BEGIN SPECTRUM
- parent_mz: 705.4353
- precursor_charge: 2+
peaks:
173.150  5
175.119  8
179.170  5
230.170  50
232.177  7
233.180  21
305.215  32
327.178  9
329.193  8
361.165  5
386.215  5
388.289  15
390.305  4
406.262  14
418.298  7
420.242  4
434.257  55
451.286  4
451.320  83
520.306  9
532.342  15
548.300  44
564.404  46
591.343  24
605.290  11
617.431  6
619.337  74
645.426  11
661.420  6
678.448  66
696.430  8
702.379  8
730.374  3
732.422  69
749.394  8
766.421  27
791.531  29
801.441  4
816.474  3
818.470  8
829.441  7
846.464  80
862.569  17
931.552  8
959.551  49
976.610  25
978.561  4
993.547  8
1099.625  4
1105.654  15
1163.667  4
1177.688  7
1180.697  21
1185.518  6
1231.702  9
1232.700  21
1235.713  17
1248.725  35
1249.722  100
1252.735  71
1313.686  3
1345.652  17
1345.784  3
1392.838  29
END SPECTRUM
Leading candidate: (+304.21)-ENALNLK(+304.21) (0.99)
PTMs: a TMTpro tag on the N-terminus and a TMTpro tag on K7 | Theoretical neutral mass: 1408.8535 Da | Protein: Phosphoenolpyruvate carboxykinase, cytosolic [GTP] (Pck1, Q9Z2V4) | Protein positions: 561-567 | Observed mass: 1408.856 Da | Order taken from the database: none
Fragment assignments: cleaved tag 305.22 | a_1 406.26 | b_1 434.26 | y_1 451.32 | a_2 520.31 | b_2 548.30 | y_2 564.40 | a_3 591.34 | b_3 619.34 | y_3-NH3 661.42 | y_3 678.45 | parent-H2O 2+ 696.43 | b_4 732.42 | y_4 791.53 | a_5 818.47 | b_5-NH3 829.44 | b_5 846.46 | y_5 862.57 | a_6 931.55 | b_6 959.55 | y_6 976.61

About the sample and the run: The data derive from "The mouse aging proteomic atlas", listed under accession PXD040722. The biological source of the sample is Mus musculus. Recorded for this sample: strain: C57BL/6J; genotype: wild type; mixed in run: ages 6, 15, 24 and 30 months. Digestion of the proteins employed trypsin. The mass spectrometer was Orbitrap Fusion Lumos.